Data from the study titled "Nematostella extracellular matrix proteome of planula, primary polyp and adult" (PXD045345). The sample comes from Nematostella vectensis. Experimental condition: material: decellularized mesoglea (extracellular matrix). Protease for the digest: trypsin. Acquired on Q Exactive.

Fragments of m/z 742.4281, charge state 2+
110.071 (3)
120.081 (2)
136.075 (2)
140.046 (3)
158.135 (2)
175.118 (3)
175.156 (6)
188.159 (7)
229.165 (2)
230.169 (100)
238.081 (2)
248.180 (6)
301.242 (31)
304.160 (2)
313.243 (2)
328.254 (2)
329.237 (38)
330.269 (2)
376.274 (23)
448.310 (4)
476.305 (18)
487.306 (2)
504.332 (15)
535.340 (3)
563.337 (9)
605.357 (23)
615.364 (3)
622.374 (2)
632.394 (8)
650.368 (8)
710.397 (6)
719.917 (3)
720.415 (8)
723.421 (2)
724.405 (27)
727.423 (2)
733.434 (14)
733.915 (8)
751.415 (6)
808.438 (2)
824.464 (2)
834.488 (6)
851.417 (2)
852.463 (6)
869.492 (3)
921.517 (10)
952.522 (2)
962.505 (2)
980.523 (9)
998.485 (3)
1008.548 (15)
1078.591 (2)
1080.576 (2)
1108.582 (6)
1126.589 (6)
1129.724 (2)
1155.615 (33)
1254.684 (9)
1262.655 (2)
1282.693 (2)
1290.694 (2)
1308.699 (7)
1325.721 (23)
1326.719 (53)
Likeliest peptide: [TMT6plex]-VFSSTTQQK[TMT6plex]
Estimated probability: 0.99
Formula: C60[13C]8H112N14[15N]2O20; Precursor error: -2.1 ppm; Intensity explained: 63%; Backbone bonds with an ion: 8 of 8; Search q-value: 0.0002; Organism: Nematostella vectensis
Marked peaks: {"120.08": "immonium F", "230.17": "intact tag", "301.24": "a1", "329.24": "b1", "376.27": "y1", "448.31": "a2", "476.31": "b2", "487.31": "y2-NH3", "504.33": "y2", "535.34": "a3", "563.34": "b3", "615.36": "y3-NH3", "622.37": "a4", "632.39": "y3", "650.37": "b4", "723.42": "a5", "733.43": "y4", "733.92": "precursor-NH3++", "751.42": "b5", "824.46": "a6", "834.49": "y5", "852.46": "b6", "921.52": "y6", "952.52": "a7", "962.51": "b7-H2O", "980.52": "b7", "1008.55": "y7", "1108.58": "b8", "1155.62": "y8"}